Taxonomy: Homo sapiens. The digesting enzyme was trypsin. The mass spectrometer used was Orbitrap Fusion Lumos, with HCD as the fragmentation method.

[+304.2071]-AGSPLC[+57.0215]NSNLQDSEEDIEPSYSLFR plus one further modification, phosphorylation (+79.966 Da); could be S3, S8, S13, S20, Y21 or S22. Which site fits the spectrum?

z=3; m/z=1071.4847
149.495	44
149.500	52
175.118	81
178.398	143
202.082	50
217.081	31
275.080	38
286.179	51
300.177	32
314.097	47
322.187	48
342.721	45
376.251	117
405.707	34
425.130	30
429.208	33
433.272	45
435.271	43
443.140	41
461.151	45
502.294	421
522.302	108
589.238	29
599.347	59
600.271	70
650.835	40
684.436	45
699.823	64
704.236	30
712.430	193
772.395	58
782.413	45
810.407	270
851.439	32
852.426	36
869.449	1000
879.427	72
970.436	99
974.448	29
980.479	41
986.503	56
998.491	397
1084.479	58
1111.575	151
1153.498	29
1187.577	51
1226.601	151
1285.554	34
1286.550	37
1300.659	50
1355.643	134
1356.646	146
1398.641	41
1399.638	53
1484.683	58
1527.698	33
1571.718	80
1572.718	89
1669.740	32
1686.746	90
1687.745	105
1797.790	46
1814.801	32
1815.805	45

Fits S3, not S8: b_3 at 600.271, b_5 at 810.407 and b_6 at 970.436. S3 accounts for b_5 at 810.407, b_6 at 970.436 and y_14 at 1686.746, which S13 cannot do. The signal assigned to b_5 at 810.407, y_7 at 869.449 and y_8 at 998.491 is compatible with S3 and not with S20. Answer: S3 ([+304.2071]-AGS[+79.9663]PLC[+57.0215]NSNLQDSEEDIEPSYSLFR).

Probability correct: 99%
Peak assignments: 175.118 y_1, 202.082 internal NS, 217.081 internal SE, 275.080 internal C[+57.0215]N, 322.187 y_2, 376.251 b_1, 429.208 internal NSNL, 433.272 b_2, 435.271 y_3, 461.151 internal DSEE, 502.294 b_3-H3PO4, 522.302 y_4, 599.347 b_4-H3PO4, 600.271 b_3, 712.430 b_5-H3PO4, 772.395 y_6, 782.413 a_5, 810.407 b_5, 851.439 y_7-H2O, 852.426 y_7-NH3, 869.449 y_7, 970.436 b_6, 980.479 y_8-H2O, 986.503 b_7-H3PO4, 998.491 y_8, 1084.479 b_7, 1111.575 y_9, 1153.498 b_8-H2O, 1187.577 b_9-H3PO4, 1226.601 y_10, 1285.554 b_9, 1286.550 b_9 M+1, 1300.659 b_10-H3PO4, 1355.643 y_11, 1356.646 y_11 M+1, 1398.641 b_10, 1399.638 b_10 M+1, 1484.683 y_12, 1571.718 y_13, 1572.718 y_13 M+1, 1686.746 y_14, 1687.745 y_14 M+1, 1797.790 y_15-NH3, 1814.801 y_15, 1815.805 y_15 M+1